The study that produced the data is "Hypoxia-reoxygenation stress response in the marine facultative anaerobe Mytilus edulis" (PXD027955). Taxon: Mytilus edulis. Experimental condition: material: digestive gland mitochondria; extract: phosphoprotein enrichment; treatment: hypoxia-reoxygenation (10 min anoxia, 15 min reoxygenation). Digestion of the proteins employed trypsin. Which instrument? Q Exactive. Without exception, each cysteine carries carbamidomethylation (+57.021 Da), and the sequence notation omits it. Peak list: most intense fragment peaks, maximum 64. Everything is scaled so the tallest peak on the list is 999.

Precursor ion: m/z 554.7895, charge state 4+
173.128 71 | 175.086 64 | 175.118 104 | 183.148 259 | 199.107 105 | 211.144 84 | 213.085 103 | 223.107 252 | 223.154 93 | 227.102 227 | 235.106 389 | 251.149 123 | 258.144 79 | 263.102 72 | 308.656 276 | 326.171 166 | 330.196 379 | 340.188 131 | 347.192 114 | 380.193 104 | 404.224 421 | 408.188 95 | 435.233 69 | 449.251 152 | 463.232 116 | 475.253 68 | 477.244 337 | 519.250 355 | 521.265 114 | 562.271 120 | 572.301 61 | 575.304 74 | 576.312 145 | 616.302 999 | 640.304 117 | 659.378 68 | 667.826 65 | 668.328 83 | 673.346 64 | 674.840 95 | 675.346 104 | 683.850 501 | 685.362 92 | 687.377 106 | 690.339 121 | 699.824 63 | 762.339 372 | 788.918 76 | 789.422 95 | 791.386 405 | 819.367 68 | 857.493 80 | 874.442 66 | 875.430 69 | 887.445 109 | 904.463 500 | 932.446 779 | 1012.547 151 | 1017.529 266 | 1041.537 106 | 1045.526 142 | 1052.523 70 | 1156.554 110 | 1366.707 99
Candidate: YPEIHPIPLDHLTQSQAEK, 99%
PTMs: none
Calculated mass: 2215.1273 Da
Precursor error: +0.7 ppm
Share of listed intensity explained: 34%
Bonds covered: 9 of 18
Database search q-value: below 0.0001
From protein: Mitochondrial pyruvate carrier-like protein,Mitochondrial pyruvate carrier 1,Probable mitochondrial pyruvate carrier 1 (MEDL_38706, A0A8S3T180)
Taxon: Mytilus edulis
Neutral mass: 2215.129 Da
Residues whose order the peaks leave open: Y1-H5, P6-I7, P8-L9, Q14-S15, A17-K19
Marked peaks:
173.128 71 (unassigned) | 175.086 64 (unassigned) | 175.118 104 (unassigned) | 183.148 259 (unassigned) | 199.107 105 (unassigned) | 211.144 84 (unassigned) | 213.085 103 (unassigned) | 223.107 252 (unassigned) | 223.154 93 (unassigned) | 227.102 227 (unassigned) | 235.106 389 (unassigned) | 251.149 123 (unassigned) | 258.144 79 (y2-H2O) | 263.102 72 (unassigned) | 308.656 276 (unassigned) | 326.171 166 (internal PLD) | 330.196 379 (unassigned) | 340.188 131 (internal PEI) | 347.192 114 (y3) | 380.193 104 (internal EIH) | 404.224 421 (unassigned) | 408.188 95 (unassigned) | 435.233 69 (unassigned) | 449.251 152 (unassigned) | 463.232 116 (internal PLDH) | 475.253 68 (y4) | 477.244 337 (internal PEIH) | 519.250 355 (unassigned) | 521.265 114 (y9(2+)) | 562.271 120 (unassigned) | 572.301 61 (unassigned) | 575.304 74 (unassigned) | 576.312 145 (internal PLDHL) | 616.302 999 (unassigned) | 640.304 117 (b5) | 659.378 68 (unassigned) | 667.826 65 (unassigned) | 668.328 83 (unassigned) | 673.346 64 (unassigned) | 674.840 95 (y12-H2O(2+)) | 675.346 104 (y12-NH3(2+)) | 683.850 501 (y12(2+)) | 685.362 92 (unassigned) | 687.377 106 (internal PEIHPI) | 690.339 121 (y6) | 699.824 63 (unassigned) | 762.339 372 (unassigned) | 788.918 76 (y14(2+)) | 789.422 95 (y14(2+) iso1) | 791.386 405 (y7) | 819.367 68 (unassigned) | 857.493 80 (unassigned) | 874.442 66 (unassigned) | 875.430 69 (unassigned) | 887.445 109 (y8-NH3) | 904.463 500 (y8) | 932.446 779 (unassigned) | 1012.547 151 (unassigned) | 1017.529 266 (unassigned) | 1041.537 106 (y9) | 1045.526 142 (unassigned) | 1052.523 70 (unassigned) | 1156.554 110 (y10) | 1366.707 99 (y12)